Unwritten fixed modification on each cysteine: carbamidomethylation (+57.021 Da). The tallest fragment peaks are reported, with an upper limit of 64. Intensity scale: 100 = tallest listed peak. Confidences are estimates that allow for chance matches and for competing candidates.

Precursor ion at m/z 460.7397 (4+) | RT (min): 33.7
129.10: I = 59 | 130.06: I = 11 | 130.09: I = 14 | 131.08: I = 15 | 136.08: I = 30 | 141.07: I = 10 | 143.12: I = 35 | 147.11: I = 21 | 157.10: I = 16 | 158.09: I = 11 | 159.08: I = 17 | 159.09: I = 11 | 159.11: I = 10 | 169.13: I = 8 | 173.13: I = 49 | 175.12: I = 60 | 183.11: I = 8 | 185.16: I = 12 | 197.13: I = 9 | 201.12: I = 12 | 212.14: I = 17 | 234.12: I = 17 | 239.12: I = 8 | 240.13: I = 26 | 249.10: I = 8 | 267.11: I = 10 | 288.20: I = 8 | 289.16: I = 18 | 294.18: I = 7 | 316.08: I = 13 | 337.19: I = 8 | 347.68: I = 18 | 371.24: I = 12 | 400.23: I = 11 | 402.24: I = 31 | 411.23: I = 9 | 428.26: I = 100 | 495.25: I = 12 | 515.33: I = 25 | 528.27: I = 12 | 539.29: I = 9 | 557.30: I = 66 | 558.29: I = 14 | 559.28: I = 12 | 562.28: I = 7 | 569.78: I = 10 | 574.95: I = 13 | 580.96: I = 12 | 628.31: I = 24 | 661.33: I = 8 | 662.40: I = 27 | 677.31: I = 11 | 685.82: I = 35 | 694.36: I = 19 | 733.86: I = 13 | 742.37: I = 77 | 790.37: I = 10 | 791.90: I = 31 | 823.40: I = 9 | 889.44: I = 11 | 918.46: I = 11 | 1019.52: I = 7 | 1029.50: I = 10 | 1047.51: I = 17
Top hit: VGTVIDRFEEHEGPVR [high, 99%]
Modifications: none
Calculated mass: 1838.9275 Da
Precursor error: +1.2 ppm
Share of listed intensity explained: 63%
Cleavages seen: 12 of 15
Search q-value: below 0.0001
Source protein: Coatomer subunit alpha (PHATRDRAFT_21929, B7G4Z7)
Residues: 40-55
Residues the ladder does not order: R7-E9, P14-V15
Annotation: 129.10 is a(2)+, 131.08 is int(GT-CO), 141.07 is int(GT-H2O), 157.10 is b(2)+, 158.09 is y(1)-NH3+, 159.08 is int(GT), 169.13 is int(PV-CO), 173.13 is int(TV-CO), 175.12 is y(1)+, 183.11 is int(TV-H2O), 197.13 is int(PV), 201.12 is int(TV), 239.12 is int(EH-CO), 240.13 is b(3)-H2O+, 249.10 is int(EH-H2O), 267.11 is int(EH), 347.68 is y(6)++, 371.24 is y(3)+, 411.23 is y(4)-NH3+, 428.26 is y(4)+, 495.25 is y(12)+++, 528.27 is y(13)+++, 539.29 is y(5)-H2O+, 557.30 is y(5)+, 580.96 is y(15)+++, 628.31 is y(10)++, 677.31 is y(11)-NH3++, 685.82 is y(11)++, 694.36 is y(6)+, 733.86 is y(12)-NH3++, 742.37 is y(12)++, 791.90 is y(13)++, 823.40 is y(7)+

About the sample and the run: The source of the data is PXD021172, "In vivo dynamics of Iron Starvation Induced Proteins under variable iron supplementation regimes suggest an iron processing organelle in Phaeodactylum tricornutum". The sample material stems from Phaeodactylum tricornutum. The sample: material: cells. For digestion, trypsin was used. Measured on Q Exactive Plus.